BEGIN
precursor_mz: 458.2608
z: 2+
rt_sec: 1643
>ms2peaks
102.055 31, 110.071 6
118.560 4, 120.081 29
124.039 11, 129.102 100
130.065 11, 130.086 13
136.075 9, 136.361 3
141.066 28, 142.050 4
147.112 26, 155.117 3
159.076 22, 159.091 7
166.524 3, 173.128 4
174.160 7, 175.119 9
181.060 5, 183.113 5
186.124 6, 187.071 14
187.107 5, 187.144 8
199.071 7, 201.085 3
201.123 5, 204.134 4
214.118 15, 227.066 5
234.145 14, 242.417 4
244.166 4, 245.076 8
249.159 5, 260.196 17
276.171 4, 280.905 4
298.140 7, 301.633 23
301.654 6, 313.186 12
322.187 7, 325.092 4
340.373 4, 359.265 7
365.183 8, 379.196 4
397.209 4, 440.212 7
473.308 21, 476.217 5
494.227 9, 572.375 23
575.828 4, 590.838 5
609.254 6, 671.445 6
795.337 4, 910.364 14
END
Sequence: EDVVNVLK
Assignment confidence: confident, 98%
Calculated monoisotopic mass: 914.5073 Da
Error: -0.3 ppm
Share of listed intensity explained: 41%
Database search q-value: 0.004
Order not shown by the fragments: E1-D2
Peak annotations:
- 102.055: a_1
- 129.102: y_1-H2O
- 130.086: y_1-NH3
- 147.112: y_1
- 227.066: b_2-H2O
- 245.076: b_2
- 260.196: y_2
- 313.186: VVN internal
- 359.265: y_3
- 473.308: y_4
- 572.375: y_5
- 671.445: y_6

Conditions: enzyme=trypsin. For these measurements the instrument was Q Exactive HF-X and fragmentation was done by HCD.